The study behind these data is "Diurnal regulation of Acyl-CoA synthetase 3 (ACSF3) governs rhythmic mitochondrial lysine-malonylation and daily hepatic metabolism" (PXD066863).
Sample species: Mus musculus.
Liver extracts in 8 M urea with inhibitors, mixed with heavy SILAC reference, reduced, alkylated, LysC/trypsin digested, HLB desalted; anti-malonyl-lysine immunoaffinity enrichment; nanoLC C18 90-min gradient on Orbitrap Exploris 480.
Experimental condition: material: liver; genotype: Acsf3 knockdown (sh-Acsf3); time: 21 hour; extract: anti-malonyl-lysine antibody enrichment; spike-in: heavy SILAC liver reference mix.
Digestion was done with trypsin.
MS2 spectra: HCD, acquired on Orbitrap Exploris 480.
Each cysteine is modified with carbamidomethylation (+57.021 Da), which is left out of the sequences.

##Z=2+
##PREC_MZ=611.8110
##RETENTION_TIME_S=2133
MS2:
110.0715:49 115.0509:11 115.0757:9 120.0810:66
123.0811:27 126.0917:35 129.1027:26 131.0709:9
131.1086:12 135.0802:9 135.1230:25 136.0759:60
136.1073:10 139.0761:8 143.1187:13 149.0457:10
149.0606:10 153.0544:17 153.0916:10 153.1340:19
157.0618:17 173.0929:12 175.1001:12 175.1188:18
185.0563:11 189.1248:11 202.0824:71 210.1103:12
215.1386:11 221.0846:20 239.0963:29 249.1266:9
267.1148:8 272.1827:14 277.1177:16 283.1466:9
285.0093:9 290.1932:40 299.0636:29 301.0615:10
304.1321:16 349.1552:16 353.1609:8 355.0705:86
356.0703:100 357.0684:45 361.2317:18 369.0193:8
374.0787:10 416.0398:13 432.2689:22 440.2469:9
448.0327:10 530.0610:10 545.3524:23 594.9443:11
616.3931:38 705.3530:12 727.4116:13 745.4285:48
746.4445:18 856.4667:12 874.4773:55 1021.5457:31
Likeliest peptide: SNFEEALAAHK(+6) - confident
Mods: a heavy SILAC label on K11
Calculated monoisotopic mass: 1221.6085 Da
Precursor mass error: -0.9 ppm
Cleavages seen: 9 of 10
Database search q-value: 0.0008
Taxon: Mus musculus
Neutral mass: 1221.607 Da
Order taken from the database: S1-N2
Assigned peaks:
110.0715 → immonium H
120.0810 → immonium F
135.1230 → y1-H2O
136.1073 → y1-NH3
153.1340 → y1
185.0563 → b2-NH3
202.0824 → b2
272.1827 → y2-H2O
290.1932 → y2
349.1552 → b3
361.2317 → y3
432.2689 → y4
545.3524 → y5
616.3931 → y6
745.4285 → y7
856.4667 → y8-H2O
874.4773 → y8
1021.5457 → y9